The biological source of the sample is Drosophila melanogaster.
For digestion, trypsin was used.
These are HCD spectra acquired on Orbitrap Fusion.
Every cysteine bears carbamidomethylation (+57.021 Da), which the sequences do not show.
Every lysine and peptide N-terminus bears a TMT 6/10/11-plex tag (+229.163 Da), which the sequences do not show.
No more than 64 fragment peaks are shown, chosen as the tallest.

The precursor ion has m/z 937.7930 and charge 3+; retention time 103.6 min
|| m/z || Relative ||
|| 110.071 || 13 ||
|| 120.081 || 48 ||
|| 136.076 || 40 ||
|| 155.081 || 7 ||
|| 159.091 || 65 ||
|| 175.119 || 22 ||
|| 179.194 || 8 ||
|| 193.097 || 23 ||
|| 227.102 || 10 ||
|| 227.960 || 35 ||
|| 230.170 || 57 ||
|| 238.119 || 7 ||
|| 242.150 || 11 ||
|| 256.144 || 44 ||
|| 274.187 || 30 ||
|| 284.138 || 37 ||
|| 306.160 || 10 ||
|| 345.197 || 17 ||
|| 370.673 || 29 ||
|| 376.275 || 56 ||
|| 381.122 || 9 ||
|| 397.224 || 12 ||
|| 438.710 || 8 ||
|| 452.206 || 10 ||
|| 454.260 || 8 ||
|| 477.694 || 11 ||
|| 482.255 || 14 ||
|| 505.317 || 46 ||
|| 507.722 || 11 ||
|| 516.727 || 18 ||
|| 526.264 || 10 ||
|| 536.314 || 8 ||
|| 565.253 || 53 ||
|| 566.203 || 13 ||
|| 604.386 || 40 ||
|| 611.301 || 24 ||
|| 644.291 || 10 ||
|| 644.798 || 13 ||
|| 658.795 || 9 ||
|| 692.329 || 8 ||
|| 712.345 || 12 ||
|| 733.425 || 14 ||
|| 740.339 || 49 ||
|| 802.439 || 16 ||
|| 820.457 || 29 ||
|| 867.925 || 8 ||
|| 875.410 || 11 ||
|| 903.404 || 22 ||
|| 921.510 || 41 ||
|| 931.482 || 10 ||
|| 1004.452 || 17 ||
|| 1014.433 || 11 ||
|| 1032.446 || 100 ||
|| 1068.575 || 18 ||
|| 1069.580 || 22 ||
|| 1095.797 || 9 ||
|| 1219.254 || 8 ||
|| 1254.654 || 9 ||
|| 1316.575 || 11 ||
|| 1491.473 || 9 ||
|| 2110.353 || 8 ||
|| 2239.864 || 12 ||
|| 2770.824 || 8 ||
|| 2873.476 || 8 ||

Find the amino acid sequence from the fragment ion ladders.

The precursor ion (m/z 937.7930, charge 3+) has a neutral mass of 2810.357 Da.

The y series goes from the C-terminus, and its starting value is water plus a proton (19.018):
y1 376.275: +357.257 = K(+229.16)
y2 505.317: +129.042 = E
y3 604.386: +99.069 = V
y4 733.425: +129.039 = E
y5 820.457: +87.032 = S
y6 921.510: +101.053 = T
y7 1068.575: +147.065 = F
y8 1254.654: +186.079 = W
Going from the last y ion to the whole peptide (MH+): 1556.71 = an unresolved gap

The b ladder begins at 1.007 (a proton) and is read from the N-terminus:
b1 345.197: +344.190 = D with the terminal +229.16
b2 482.255: +137.058 = H
b3 611.301: +129.046 = E
b4 740.339: +129.038 = E
b5 903.404: +163.065 = Y
b6 1032.446: +129.042 = E

Given the precursor mass, the b ion at 1032.446 and the y ion at 1254.654 break bonds that are 525.27 apart: an unresolved gap

Sequence with mass gaps: DHEEYE{525.27}WFTSEVEK.

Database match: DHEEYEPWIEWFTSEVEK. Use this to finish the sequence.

Gap 525.27 -> PWIE (525.259)
Whole peptide: calculated 2810.348 Da, measured 2810.357.

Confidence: 0.99
Peak labels:
1032.446 b6
159.091 Imm-W
230.170 cleaved tag
376.275 y1
565.253 b7++
740.339 b4
120.081 Imm-F
505.317 y2
256.144 PW-CO internal
921.510 y6
604.386 y3
136.076 Imm-Y
284.138 PW internal
370.673 b4++
820.457 y5
611.301 b3
903.404 b5
1069.580 y7 iso1
516.727 b6++
1068.575 y7
1004.452 a6
345.197 b1
482.255 b2
733.425 y4
110.071 Imm-H
397.224 PWI internal
712.345 a4
875.410 a5
1014.433 b6-H2O
507.722 b6-H2O++
526.264 EPWI internal
452.206 b5++
227.102 EP internal
1254.654 y8
454.260 a2